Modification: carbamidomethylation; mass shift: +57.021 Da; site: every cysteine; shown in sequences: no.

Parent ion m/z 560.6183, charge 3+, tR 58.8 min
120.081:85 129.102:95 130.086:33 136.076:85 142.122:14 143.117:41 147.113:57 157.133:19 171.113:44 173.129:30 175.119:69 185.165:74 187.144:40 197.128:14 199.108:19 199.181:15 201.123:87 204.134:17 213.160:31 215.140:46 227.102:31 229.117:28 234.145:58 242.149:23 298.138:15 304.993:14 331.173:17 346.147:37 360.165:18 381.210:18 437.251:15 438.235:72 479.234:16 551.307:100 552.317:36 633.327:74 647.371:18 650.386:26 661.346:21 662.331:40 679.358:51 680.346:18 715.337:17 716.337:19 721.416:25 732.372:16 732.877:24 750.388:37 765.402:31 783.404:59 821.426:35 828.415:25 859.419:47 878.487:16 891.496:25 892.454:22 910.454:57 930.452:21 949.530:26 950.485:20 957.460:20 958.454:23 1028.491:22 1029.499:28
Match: KFEDLPEAAQNYVR
Match probability: 99%
Calculated mass: 1678.8315 Da | Precursor error: +0.9 ppm | Explained intensity: 27% | Cleavages seen: 6 of 13 | Observed mass: 1678.833 Da | Residues the ladder does not order: K1-L5, P6-E7, Q10-N11, Y12-V13
Explained peaks:
  175.119 y1
  437.251 y3
  679.358 y5
  750.388 y6
  821.426 y7
  633.327 b5
  859.419 b7
  930.452 b8
  662.331 y5-NH3
  1029.499 y9-H2O
  298.138 int. PEA
  120.081 imm F
  136.076 imm Y

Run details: Digestion of the proteins employed trypsin. The peptide ions were fragmented by HCD; the mass spectrometer was Q Exactive HF-X.